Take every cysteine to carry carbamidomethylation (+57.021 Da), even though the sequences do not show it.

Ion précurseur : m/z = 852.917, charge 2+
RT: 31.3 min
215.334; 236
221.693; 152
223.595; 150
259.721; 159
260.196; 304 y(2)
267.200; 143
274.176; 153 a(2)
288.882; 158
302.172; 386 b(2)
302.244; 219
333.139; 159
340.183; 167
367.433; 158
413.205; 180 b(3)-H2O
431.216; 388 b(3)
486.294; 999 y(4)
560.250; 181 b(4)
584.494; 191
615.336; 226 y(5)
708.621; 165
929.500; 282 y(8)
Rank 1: K[Lactyl]TEESESQVEPEIK, probability 90%
Explained intensity: 60%
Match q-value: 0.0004
Source protein: Sentrin-specific protease 6 (SENP6, Q9GZR1)
Position in protein: 189-202
Order taken from the database: K1-T2, S5-E6, S7-V9, P11-E12, I13-K14

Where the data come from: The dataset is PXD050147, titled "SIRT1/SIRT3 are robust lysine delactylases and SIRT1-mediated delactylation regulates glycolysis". Sample origin: Homo sapiens. HepG2 cell lysates were digested in solution with trypsin. Peptides were enriched with pan anti-Kla or pan anti-Kac antibody beads in NETN buffer, eluted with 0.1% TFA, and analysed label-free on a Q Exactive HF. The sample: strain: HepG2; material: cells; health: hepatoblastoma; genotype: SIRT1 knockout; extract: lysine lactylation peptide enrichment (pan anti-Kla). The digesting enzyme was trypsin. The mass spectrometer used was Q Exactive HF, with HCD as the fragmentation method.